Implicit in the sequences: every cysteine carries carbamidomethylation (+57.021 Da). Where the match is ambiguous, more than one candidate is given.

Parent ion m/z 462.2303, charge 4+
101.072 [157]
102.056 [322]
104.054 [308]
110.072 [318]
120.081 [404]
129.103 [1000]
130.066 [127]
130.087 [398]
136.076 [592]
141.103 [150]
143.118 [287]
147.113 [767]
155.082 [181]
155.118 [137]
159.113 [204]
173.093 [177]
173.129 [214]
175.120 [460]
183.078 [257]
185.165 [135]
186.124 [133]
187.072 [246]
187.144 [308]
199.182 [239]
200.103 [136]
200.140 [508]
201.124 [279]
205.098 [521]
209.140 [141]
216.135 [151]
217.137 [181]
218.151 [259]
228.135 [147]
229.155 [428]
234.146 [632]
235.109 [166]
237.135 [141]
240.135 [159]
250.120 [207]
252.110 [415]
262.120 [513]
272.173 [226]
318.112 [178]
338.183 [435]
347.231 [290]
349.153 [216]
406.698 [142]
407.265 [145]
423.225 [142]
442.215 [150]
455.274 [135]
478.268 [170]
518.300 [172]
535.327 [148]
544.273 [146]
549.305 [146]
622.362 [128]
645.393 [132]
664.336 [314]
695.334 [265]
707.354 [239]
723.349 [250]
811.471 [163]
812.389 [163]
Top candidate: KRPAEDDAEGLDAMISK
Posterior probability: 0.99
PTMs: none; Chemical formula: C76H128N22O29S; Precursor mass error: -0.9 ppm; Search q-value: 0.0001; From protein: FK506-binding protein 4 (fkr-4, Q7SCN0); Taxon: Neurospora crassa; Order not fixed by the main ion series: K1-D7, E9-L11
Marked peaks:
- 102.056: E immonium
- 104.054: M immonium
- 129.103: y1-18
- 130.087: y1-17
- 147.113: y1
- 216.135: y2-18
- 234.146: y2
- 318.112: internal-DAM
- 347.231: y3
- 406.698: b7(2+)
- 442.215: b8(2+)
- 478.268: y4
- 549.305: y5
- 664.336: y6
- 812.389: b7

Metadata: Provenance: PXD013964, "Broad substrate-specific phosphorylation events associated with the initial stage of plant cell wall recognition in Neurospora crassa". Sample species: Neurospora crassa. The digestion used trypsin. The instrument in this experiment was Q Exactive.